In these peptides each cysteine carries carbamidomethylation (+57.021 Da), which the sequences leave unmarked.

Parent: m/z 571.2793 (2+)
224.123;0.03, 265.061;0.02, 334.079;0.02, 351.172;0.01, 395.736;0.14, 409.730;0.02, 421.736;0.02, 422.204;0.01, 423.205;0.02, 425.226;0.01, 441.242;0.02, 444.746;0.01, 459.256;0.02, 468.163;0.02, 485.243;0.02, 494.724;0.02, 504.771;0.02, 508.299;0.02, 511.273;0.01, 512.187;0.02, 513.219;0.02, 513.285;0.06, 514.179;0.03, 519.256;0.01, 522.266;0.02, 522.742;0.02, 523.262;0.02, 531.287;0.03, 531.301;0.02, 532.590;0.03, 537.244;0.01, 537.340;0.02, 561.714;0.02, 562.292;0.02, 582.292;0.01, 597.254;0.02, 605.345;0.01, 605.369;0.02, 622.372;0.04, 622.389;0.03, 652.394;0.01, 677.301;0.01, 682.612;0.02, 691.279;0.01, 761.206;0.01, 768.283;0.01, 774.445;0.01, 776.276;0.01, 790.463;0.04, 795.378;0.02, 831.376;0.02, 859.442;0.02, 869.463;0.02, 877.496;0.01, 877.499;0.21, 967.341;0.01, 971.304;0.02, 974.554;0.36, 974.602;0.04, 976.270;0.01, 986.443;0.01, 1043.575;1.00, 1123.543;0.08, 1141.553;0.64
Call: S(+79.97)PSPAPPPRR - 0.99
Monoisotopic mass: 1140.5441 Da | Share of listed intensity explained: 44% | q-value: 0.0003 | Organism: Homo sapiens
Interpreted peaks:
| m/z | ion |
|---|---|
| 622.372 | y5 |
| 790.463 | y7 |
| 395.736 | y7++ |
| 877.499 | y8 |
| 974.554 | y9 |
| 265.061 | b2 |
| 508.299 | y4-NH3 |
| 605.345 | y5-NH3 |
| 334.079 | b3-H2O |
| 351.172 | b4-H3PO4 |
| 422.204 | b5-H3PO4 |
| 519.256 | b6-H3PO4 |
| 869.463 | b9-H3PO4 |
| 1141.553 | precursor |

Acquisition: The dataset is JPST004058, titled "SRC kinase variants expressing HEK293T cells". The sample is from Homo sapiens. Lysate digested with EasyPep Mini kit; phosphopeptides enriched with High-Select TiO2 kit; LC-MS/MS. Sample conditions: strain: HEK293T; material: cell lysate; extract: TiO2 phosphopeptide enrichment. enzyme=trypsin.